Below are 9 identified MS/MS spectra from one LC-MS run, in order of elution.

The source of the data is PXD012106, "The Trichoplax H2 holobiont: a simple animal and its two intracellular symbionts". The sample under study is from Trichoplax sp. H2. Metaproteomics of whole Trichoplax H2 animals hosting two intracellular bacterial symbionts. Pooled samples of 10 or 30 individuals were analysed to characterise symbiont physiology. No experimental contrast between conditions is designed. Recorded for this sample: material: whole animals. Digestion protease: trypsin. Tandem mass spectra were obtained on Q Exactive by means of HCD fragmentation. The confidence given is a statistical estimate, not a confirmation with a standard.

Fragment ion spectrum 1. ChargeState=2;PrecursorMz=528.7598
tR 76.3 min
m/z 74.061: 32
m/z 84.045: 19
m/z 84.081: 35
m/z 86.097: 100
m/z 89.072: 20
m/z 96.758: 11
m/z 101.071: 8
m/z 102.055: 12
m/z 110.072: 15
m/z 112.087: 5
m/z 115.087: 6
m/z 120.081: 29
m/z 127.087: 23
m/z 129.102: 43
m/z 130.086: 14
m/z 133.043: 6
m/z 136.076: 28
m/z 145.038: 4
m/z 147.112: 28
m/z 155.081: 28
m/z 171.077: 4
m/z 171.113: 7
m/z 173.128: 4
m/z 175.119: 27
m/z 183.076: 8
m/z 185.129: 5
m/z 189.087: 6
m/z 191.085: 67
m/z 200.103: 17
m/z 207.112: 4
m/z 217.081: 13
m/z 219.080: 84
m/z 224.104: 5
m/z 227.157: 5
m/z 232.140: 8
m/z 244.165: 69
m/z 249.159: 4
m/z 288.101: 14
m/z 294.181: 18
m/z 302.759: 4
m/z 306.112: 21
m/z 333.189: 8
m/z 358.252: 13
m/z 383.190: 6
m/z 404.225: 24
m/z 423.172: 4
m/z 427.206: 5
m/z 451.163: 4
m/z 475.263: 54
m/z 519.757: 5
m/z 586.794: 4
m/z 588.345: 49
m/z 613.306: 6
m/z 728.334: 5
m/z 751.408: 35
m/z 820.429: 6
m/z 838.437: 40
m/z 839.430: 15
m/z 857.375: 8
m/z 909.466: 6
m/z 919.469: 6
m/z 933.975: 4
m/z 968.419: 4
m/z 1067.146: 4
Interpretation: M(+15.99)ASYLAATGR (prob. 99%)
Precursor error: -1.8 ppm
Source protein: Aconitate hydratase, mitochondrial (TRIADDRAFT_35443, B3RMW1)
Observed mass: 1055.505 Da
Fragment matches: y1 175.12, y2 232.14, y3 333.19, y4 404.23, y5 475.26, y6 588.35, y7 751.41, y8 838.44, b2 219.08, b3 306.11, y8-H2O 820.43, b2-CH4SO 155.08, b3-H2O 288.10, b4-H2O 451.16, a2 191.09, p-H2O(2+) 519.76, internal-LA 185.13, Imm-T 74.06, Imm-L/I 86.10, Imm-R-NH3 112.09, Imm-Y 136.08

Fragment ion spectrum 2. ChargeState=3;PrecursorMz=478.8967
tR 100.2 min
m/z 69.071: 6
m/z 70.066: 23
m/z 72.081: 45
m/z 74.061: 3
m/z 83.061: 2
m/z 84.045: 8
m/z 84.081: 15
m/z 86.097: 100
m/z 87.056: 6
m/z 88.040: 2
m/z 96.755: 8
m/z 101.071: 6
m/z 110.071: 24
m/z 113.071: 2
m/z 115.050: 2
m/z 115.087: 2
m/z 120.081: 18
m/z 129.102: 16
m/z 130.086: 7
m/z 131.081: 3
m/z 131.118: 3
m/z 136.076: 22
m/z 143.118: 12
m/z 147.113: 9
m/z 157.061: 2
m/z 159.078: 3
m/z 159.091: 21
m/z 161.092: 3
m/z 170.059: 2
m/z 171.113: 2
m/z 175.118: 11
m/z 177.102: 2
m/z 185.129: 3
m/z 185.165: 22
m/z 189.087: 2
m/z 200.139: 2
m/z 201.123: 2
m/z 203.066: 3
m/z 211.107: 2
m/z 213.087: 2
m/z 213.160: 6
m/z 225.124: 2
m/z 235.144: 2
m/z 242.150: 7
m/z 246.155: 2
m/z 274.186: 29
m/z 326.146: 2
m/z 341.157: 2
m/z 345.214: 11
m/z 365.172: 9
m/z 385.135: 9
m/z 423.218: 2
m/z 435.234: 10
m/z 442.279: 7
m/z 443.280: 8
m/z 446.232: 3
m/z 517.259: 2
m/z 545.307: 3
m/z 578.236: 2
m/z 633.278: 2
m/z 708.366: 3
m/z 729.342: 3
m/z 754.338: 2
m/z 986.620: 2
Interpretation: QSWSTHYVGDVR (prob. 99%)
Precursor error: -0.4 ppm
Observed mass: 1433.668 Da
Fragment matches: y1 175.12, y2 274.19, y4 446.23, y5 545.31, y6 708.37, y7(2+) 423.22, y9(2+) 517.26, a1 101.07, internal-STH 326.15, Imm-V 72.08, Imm-T 74.06, Imm-Q-NH3 84.05, Imm-D 88.04, Imm-H 110.07, Imm-Y 136.08, Imm-W 159.09

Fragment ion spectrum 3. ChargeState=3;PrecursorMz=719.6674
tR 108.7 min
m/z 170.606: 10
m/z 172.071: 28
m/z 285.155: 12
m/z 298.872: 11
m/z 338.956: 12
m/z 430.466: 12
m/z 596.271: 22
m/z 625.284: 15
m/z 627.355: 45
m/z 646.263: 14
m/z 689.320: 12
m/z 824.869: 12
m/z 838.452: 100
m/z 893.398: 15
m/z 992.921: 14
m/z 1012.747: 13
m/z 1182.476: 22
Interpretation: GNLSHDWDEQHPNPNQLR (prob. 90%)
Precursor error: +0.9 ppm
Source protein: Homogentisate 1,2-dioxygenase (TRIADDRAFT_56615, B3RYN1)
Observed mass: 2155.980 Da
Fragment matches: y5 627.36, y7 838.45, y13(2+) 824.87, y14(2+) 893.40, b2 172.07, b3 285.16, b10 1182.48

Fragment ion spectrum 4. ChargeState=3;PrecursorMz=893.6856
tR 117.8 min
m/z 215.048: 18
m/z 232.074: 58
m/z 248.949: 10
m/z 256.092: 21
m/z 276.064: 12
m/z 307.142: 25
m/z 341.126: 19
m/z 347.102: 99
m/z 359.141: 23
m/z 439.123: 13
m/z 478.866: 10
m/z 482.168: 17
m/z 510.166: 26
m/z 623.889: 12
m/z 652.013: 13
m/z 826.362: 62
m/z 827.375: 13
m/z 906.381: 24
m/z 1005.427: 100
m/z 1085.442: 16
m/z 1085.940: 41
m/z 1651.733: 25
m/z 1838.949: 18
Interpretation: AC(+57.02)DYC(+57.02)PTC(+57.02)PGIC(+57.02)SANKEC(+57.02)VEC(+57.02)K (prob. 90%)
Precursor error: -0.4 ppm
Source protein: Integrin beta (TRIADDRAFT_54882, B3RT93)
Observed mass: 2678.035 Da
Fragment matches: y2 307.14, y14 1651.73, y14(2+) 826.36, y15(2+) 906.38, y17(2+) 1005.43, y18(2+) 1085.44, b2 232.07, b3 347.10, b4 510.17, a4 482.17, internal-C(+57.02)D 276.06

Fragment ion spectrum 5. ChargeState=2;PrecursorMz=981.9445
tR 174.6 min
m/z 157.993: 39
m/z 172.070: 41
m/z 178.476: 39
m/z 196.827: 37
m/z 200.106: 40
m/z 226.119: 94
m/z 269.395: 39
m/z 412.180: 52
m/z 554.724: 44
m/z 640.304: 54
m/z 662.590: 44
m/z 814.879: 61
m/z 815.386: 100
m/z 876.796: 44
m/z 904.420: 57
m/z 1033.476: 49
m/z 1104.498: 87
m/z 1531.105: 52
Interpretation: GNYPQGEIAEYTGSASYR (prob. 90%)
Precursor error: -0.6 ppm
Observed mass: 1961.874 Da
Fragment matches: y6 640.30, y8 904.42, y9 1033.48, y10 1104.50, y15(2+) 814.88, b2 172.07, internal-PQGE 412.18, y15(2+)+i 815.39

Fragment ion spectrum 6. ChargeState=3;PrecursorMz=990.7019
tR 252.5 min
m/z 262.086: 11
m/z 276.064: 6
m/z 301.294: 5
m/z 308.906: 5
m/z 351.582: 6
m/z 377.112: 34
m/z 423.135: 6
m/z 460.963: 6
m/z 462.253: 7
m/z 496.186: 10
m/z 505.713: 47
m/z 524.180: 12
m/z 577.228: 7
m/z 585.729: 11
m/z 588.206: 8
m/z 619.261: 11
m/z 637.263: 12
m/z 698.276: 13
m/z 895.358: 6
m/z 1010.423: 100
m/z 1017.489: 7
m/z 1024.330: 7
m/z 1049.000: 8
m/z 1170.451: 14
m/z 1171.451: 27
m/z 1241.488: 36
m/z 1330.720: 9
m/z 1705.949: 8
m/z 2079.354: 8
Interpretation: TC(+57.02)DFIADC(+57.02)GDGSDEWAC(+57.02)PSQC(+57.02)DFEK (prob. 90%)
Precursor error: -1.5 ppm
Source protein: MAM domain-containing protein (TRIADDRAFT_64188, B3S5U0)
Observed mass: 2969.084 Da
Fragment matches: y5 698.28, y8 1010.42, y8(2+) 505.71, y9 1170.45, y9(2+) 585.73, y10 1241.49, b2 262.09, b3 377.11, b4 524.18, b5 637.26, y7-H2O 895.36, a4 496.19, internal-C(+57.02)D 276.06, internal-C(+57.02)DF 423.14, internal-PSQC(+57.02)D 588.21

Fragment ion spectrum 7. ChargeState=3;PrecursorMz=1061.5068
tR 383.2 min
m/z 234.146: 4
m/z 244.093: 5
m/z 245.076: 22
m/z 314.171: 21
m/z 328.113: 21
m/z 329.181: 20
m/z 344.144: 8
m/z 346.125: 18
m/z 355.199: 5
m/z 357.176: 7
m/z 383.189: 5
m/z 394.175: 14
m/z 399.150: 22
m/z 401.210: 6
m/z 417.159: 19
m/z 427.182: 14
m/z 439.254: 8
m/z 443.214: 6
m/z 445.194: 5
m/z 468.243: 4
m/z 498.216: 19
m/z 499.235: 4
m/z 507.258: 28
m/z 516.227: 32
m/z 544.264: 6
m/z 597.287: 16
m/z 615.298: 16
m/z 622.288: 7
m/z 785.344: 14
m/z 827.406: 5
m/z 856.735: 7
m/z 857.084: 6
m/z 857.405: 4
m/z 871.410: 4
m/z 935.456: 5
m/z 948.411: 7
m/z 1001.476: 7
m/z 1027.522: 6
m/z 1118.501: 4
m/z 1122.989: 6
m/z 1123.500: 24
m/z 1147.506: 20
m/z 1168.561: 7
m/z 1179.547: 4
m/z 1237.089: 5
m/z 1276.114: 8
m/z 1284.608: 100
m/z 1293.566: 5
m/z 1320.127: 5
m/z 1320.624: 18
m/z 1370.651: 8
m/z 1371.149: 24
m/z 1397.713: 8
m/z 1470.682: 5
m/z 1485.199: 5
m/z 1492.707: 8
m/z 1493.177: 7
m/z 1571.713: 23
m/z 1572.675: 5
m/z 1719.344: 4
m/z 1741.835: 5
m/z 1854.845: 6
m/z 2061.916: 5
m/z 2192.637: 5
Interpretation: VVDETAPLLDEMQGITSVHAQYYDLC(+57.02)SK (prob. 99%)
Precursor error: +1.2 ppm
Source protein: 26S proteasome non-ATPase regulatory subunit 13 (TRIADDRAFT_64377, B3SC01)
Observed mass: 3181.499 Da
Fragment matches: y2 234.15, y3 394.18, y4 507.26, y5 622.29, y6 785.34, y7 948.41, y9 1147.51, y12 1470.68, y13 1571.71, y15 1741.84, y15(2+) 871.41, y16(2+) 935.46, y19(2+) 1122.99, y20(2+) 1179.55, y22(2+) 1284.61, y23(2+) 1320.13, y24(2+) 1370.65, y26(2+) 1492.71, b3 314.17, b4 443.21, b5 544.26, b6 615.30, y22-NH3(2+) 1276.11, b6-H2O 597.29, internal-DE 245.08, internal-DET-H2O 328.11, internal-VDE 344.14, internal-DET 346.13, internal-DETA 417.16, internal-PLLD 439.25, internal-VDET 445.19

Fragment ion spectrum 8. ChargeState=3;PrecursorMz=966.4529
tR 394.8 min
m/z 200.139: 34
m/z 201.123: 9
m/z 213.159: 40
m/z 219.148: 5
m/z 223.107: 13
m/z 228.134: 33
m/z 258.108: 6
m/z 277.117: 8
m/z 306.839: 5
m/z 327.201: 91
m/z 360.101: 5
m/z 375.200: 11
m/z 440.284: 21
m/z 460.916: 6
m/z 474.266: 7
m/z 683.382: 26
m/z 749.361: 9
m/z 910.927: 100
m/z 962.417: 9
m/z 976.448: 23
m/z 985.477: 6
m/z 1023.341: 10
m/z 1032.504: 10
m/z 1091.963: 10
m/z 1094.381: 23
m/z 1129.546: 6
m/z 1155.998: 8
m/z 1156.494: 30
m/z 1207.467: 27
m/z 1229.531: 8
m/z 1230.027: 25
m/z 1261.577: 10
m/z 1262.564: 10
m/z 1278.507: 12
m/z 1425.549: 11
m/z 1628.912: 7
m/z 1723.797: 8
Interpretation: VLNLFEDDMPPEHVNDYADVFVYR (prob. 90%)
Precursor error: -0.3 ppm
Source protein: JmjC domain-containing protein (TRIADDRAFT_64017, B3RZL6)
Observed mass: 2896.337 Da
Fragment matches: y5 683.38, y8 1032.50, y10 1261.58, y12(2+) 749.36, y14 1723.80, y15(2+) 910.93, y16(2+) 976.45, y19(2+) 1156.00, y20(2+) 1229.53, b2 213.16, b3 327.20, b4 440.28, internal-LN-CO 200.14, internal-LN 228.13, internal-FE 277.12, internal-EDD 360.10, internal-NLF 375.20

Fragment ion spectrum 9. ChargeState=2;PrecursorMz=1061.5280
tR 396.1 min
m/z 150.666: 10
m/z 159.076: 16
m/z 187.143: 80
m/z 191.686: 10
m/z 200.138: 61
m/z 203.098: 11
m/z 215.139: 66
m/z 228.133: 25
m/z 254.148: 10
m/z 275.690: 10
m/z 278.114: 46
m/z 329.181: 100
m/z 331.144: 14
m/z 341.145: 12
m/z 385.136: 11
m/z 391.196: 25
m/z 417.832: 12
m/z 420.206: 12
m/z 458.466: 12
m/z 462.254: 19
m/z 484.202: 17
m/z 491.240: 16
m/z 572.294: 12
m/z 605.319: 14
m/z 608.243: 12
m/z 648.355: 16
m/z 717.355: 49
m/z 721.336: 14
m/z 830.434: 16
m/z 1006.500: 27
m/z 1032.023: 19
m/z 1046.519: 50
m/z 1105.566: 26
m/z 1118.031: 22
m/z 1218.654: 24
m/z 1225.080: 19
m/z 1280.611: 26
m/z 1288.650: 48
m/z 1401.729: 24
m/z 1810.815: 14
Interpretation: YNLC(+57.02)GLIEITDLPNEVMK (prob. 90%)
Precursor error: -3.4 ppm
Source protein: SD-repeat containing protein B domain-containing protein (TRIADDRAFT_56039, B3RTT4)
Observed mass: 2121.041 Da
Fragment matches: y6 717.36, y7 830.43, y9 1046.52, y11 1288.65, y12 1401.73, b2 278.11, b3 391.20, b5 608.24, b6 721.34, internal-LC(+57.02)G 331.14, internal-PNE 341.15